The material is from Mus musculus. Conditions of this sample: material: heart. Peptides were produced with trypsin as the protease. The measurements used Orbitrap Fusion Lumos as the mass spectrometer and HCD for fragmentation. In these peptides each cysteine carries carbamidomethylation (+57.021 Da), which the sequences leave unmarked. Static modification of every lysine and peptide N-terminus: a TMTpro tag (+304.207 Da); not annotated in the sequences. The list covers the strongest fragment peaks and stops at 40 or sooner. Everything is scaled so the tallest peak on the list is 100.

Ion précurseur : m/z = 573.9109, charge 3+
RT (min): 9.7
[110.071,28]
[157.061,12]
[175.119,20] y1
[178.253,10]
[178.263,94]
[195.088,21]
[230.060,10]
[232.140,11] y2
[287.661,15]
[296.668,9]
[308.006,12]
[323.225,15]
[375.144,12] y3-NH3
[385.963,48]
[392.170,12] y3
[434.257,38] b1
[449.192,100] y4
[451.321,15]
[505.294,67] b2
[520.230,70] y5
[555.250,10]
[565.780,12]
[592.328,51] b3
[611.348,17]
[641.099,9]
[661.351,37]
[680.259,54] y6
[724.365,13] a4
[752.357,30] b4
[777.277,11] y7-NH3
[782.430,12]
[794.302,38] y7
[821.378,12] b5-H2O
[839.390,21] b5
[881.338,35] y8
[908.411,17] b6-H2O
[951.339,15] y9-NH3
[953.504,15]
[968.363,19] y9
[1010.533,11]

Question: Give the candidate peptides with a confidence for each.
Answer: EASCSSNCAGCGR
Assignment confidence: 99%